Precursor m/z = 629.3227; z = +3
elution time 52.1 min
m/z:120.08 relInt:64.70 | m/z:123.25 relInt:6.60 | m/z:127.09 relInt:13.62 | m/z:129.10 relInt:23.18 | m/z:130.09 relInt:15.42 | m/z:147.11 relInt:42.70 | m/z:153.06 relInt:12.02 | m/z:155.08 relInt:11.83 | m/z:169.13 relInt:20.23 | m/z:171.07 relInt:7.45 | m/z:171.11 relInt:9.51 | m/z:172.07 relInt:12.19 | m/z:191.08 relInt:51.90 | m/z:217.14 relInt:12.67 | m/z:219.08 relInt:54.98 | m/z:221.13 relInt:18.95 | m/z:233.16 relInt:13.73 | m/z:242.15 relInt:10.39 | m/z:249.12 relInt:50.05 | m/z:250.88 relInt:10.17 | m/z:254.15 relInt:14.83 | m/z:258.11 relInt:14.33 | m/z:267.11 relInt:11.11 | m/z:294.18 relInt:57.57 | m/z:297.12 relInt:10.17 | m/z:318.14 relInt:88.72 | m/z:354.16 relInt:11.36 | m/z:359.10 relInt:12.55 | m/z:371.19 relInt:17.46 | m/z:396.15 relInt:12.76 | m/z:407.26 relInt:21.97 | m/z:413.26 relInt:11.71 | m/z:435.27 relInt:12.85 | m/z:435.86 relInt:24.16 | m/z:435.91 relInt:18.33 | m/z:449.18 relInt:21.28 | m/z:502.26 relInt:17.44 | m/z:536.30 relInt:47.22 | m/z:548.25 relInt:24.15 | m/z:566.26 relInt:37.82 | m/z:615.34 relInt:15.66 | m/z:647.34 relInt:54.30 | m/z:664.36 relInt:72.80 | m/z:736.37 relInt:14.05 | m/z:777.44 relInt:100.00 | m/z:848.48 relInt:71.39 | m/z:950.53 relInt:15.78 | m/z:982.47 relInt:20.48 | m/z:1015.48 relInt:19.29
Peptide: none found
Measured neutral mass: 1884.946 Da

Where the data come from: The sample originates from Homo sapiens. Proteins were proteolysed with trypsin. Fragmentation was carried out by HCD.